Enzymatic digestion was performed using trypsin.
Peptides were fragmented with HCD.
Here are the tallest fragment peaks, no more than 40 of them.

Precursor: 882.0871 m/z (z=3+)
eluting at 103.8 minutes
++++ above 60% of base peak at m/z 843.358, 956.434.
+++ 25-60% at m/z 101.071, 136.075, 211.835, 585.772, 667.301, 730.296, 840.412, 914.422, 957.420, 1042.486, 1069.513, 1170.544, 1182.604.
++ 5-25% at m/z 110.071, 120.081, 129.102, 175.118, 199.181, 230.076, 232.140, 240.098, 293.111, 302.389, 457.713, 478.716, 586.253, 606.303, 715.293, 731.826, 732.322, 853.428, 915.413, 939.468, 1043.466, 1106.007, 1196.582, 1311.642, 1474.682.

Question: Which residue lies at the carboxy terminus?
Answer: The residue is arginine (R).

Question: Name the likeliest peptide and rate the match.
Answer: RADEEELAQQYELIIQEC[+57.0215]GHGR - confident, 99%

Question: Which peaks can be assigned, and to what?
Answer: 101.071 is Imm-Q, 110.071 is Imm-H, 136.075 is Imm-Y, 175.118 is y1, 232.140 is y2, 293.111 is internal YE, 457.713 is b8(2+), 478.716 is y8(2+), 585.772 is b10(2+), 586.253 is y5, 667.301 is b11(2+), 715.293 is y6, 730.296 is b6, 731.826 is b12(2+), 732.322 is b12(2+)+i, 914.422 is b8, 915.413 is b8+i, 956.434 is y8, 1042.486 is b9, 1069.513 is y9, 1170.544 is b10, 1182.604 is y10, 1311.642 is y11, 1474.682 is y12